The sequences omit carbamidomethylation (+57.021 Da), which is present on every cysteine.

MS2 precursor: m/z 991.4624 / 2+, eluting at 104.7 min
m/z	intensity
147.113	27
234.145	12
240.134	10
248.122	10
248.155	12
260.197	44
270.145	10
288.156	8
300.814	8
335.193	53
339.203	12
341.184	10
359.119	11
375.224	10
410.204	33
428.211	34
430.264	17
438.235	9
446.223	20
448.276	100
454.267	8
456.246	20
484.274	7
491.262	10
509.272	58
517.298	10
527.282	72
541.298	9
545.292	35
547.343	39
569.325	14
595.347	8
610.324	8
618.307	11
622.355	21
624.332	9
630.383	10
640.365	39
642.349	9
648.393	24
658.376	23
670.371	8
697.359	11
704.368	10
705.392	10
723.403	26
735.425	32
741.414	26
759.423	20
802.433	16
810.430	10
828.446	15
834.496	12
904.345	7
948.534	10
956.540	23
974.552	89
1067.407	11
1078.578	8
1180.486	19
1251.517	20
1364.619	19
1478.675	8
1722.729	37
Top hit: (pyro)-QDAYDGRDYIALNEDLK, probability 0.99
Formula: C86H128N22O32
Theoretical neutral mass: 1980.9065 Da
Error: +1.9 ppm
Share of listed intensity explained: 18%
Bonds covered: 9 of 16
Residues whose order the peaks leave open: Q1-D8
Peaks accounted for:
147.113 y1
260.197 y2
375.224 y3
618.307 y5
802.433 y7
1078.578 y9
904.345 b8
1067.407 b9
1180.486 b10
1251.517 b11
1364.619 b12
1478.675 b13
1722.729 b15

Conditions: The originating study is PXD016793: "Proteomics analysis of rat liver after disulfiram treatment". The sample under study is from Rattus norvegicus. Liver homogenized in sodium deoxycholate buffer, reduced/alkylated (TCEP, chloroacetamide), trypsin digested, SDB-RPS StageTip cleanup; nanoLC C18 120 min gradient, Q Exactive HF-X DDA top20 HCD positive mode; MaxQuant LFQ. Recorded for this sample: strain: Sprague-Dawley; material: liver; treatment: none (standard diet alone); dose: 0 mg/kg body weight; medium: standard diet; time: 12 weeks. Proteolysis was carried out with trypsin. For these spectra the fragmentation method was HCD.